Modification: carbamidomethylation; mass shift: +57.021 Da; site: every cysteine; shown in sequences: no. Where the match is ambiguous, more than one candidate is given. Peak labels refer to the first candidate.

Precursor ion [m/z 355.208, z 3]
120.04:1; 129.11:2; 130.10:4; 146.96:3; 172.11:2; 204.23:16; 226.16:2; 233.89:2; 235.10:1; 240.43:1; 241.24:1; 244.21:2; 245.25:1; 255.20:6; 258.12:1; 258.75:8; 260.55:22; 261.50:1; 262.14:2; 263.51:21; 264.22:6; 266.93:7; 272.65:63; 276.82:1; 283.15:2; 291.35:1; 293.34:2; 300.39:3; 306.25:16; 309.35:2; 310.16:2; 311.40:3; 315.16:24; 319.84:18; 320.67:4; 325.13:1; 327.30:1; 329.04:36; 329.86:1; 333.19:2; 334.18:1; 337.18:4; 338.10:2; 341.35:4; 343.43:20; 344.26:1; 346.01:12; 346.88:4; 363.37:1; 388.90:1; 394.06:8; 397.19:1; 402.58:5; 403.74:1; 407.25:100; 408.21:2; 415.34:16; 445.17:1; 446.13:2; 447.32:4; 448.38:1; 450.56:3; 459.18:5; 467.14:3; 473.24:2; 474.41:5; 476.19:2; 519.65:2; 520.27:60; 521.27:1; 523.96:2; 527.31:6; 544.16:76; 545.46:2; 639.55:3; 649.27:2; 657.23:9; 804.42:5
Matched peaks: {"146.96": "y1 +K", "407.25": "y3 +FI", "204.23": "y3^2+", "520.27": "y4 +I", "260.55": "y4^2+", "415.34": "b4", "544.16": "b5 +E", "272.65": "b5^2+", "657.23": "b6 +I", "329.04": "b6^2+", "804.42": "b7 +F", "130.10": "y1-NH3", "263.51": "b5-H2O^2+", "408.21": "y3 isotope", "521.27": "y4 isotope"}
Potential peptides: {"KGNDEIFIK": "99%"}
Mods: none | Chemical formula: C48H78N12O15 | Calculated monoisotopic mass: 1062.5710 Da | Matched intensity: 64% | Residues whose order the peaks leave open: K1-D4

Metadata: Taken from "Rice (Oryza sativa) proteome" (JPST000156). The sample was taken from Oryza sativa. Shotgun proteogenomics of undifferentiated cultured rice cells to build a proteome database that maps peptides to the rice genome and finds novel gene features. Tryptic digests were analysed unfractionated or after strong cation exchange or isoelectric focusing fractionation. Recorded for this sample: material: undifferentiated cultured cells; extract: tryptic digest; fraction: SCX fraction 5. The peptides result from digestion with trypsin. Instrument for these spectra: LTQ Orbitrap. Fragment masses are of low resolution, good to about 0.5 m/z.